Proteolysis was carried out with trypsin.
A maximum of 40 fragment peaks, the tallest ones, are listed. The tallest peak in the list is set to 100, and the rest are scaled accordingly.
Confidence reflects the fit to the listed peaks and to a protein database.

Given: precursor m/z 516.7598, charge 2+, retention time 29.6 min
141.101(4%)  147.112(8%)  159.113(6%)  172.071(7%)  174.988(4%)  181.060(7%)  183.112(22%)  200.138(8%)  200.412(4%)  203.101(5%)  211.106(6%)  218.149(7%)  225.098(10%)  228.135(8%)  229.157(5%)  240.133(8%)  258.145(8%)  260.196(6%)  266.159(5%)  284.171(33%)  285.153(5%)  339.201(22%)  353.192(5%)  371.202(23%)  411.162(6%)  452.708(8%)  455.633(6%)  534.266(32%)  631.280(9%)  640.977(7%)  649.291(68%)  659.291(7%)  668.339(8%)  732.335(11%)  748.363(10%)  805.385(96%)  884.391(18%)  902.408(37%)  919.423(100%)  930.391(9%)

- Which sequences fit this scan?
  #1 INGVDYSHK	secure, 99%

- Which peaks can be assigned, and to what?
  y1 at 147.112, internal-NG at 172.071, a2 at 200.138, b2-NH3 at 211.106, internal-SH at 225.098, b2 at 228.135, y2-H2O at 266.159, y2 at 284.171, b3 at 285.153, y3-H2O at 353.192, y3 at 371.202, y4 at 534.266, y5-H2O at 631.280, y5 at 649.291, y6 at 748.363, y7 at 805.385, y8-NH3 at 902.408, y8 at 919.423

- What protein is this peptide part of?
  Cullin-associated NEDD8-dissociated protein 1 (CAND1, Q8L5Y6), residues 1187 to 1195; number of other genes with the same peptide: 4.

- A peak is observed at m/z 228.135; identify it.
  That's b2 at m/z 228.135, in other words the first 2 residues (IN), charge 1+.